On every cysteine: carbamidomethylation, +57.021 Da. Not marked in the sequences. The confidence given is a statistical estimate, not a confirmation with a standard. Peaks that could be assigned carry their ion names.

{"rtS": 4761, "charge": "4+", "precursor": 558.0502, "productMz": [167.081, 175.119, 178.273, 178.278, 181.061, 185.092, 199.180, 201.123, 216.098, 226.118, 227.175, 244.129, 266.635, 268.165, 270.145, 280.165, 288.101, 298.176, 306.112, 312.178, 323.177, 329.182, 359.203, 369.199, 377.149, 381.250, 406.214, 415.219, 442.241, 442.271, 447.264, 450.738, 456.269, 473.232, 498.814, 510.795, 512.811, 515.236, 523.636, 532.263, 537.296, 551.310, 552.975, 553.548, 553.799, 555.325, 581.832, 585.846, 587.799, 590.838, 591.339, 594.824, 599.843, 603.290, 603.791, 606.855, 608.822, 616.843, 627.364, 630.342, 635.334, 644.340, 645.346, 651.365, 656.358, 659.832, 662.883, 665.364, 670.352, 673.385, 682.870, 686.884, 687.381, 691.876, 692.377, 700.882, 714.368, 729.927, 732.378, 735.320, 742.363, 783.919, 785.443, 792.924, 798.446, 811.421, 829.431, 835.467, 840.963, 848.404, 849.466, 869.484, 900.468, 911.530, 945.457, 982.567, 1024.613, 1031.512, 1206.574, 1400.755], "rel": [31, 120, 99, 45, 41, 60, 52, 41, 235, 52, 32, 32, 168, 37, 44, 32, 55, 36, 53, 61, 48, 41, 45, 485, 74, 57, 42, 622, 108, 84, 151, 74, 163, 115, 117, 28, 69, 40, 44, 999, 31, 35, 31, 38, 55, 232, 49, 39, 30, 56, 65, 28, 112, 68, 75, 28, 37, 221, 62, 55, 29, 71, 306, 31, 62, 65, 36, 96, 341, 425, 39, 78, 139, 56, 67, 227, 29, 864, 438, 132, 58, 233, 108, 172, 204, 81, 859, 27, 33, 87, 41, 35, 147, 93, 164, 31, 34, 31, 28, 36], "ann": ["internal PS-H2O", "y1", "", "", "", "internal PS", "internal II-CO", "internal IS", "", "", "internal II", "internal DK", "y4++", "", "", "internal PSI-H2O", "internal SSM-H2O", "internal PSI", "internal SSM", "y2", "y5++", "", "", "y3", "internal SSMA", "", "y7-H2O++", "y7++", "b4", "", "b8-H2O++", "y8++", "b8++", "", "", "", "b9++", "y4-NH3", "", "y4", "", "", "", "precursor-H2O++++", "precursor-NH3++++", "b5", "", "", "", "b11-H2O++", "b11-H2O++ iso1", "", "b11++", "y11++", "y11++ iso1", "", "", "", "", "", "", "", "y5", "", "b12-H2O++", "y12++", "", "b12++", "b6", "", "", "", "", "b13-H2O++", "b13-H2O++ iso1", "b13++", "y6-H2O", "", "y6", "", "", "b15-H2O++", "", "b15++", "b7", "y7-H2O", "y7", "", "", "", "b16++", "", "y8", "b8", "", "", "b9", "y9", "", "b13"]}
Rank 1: DRGIIDKIISSMAPSIYGHR
Certainty: very strong
Alternative assignments: nothing close
Elemental formula: C97H161N29O29S
Error: -0.8 ppm
Explained intensity: 66%
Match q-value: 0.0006
Taxon: Saccharomyces cerevisiae
Neutral mass: 2228.172 Da

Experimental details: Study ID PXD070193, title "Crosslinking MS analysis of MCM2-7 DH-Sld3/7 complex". Taxon: Saccharomyces cerevisiae. Conditions of this sample: run type: fraction series; material: purified MCM2-7 double hexamer-Sld3/Sld7 protein complex; treatment: BS3 crosslinking; dose: 5 mM BS3; extract: tryptic peptides, size exclusion enriched crosslinked peptides; fraction: SEC fraction 10. Proteolytic enzyme: trypsin. The instrument was Orbitrap Fusion Lumos.